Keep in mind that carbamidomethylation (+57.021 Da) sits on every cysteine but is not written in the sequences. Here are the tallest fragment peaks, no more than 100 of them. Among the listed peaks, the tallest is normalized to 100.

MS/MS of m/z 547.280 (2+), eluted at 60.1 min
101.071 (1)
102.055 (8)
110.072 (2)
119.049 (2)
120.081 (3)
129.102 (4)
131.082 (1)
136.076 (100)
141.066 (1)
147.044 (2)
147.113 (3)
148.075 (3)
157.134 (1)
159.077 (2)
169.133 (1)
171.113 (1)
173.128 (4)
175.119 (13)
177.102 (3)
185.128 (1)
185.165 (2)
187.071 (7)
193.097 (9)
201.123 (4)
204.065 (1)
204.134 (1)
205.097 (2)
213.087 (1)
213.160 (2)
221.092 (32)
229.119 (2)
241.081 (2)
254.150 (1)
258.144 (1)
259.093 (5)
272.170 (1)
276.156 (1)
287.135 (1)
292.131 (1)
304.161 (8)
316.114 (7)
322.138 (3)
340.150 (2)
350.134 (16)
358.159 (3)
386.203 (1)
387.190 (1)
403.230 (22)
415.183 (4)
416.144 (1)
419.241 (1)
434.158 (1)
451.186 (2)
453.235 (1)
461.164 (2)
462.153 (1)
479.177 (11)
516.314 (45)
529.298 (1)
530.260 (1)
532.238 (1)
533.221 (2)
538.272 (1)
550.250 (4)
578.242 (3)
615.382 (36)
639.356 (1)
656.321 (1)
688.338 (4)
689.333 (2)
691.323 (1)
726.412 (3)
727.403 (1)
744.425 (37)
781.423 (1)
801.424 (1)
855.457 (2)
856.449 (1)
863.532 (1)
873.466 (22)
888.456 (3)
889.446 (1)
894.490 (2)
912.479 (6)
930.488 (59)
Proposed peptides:
- YGEEVIVER (50%)
- YGEEVLVER (50%)
The I/L forms fit the peaks equally well.
Fragment annotation (best match):
102.06,imm E
136.08,imm Y
159.08,GE-CO internal
175.12,y1
185.17,VI-CO internal
187.07,GE internal
193.10,a2
201.12,EV-CO internal
213.16,VI internal
221.09,b2
229.12,EV internal
241.08,EE-H2O internal
259.09,EE internal
287.14,y2-NH3
304.16,y2
316.11,GEE internal
322.14,a3
340.15,EEV-H2O internal
350.13,b3
358.16,EEV internal
386.20,y3-NH3
403.23,y3
415.18,GEEV internal
461.16,b4-H2O
479.18,b4
516.31,y4
538.27,precursor-H2O^2
550.25,a5
578.24,b5
615.38,y5
691.32,b6
726.41,y6-H2O
727.40,y6-NH3
744.43,y6
855.46,y7-H2O
873.47,y7
912.48,y8-H2O
930.49,y8

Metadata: Proteolysis was carried out with trypsin. These are HCD spectra acquired on Orbitrap Exploris 480.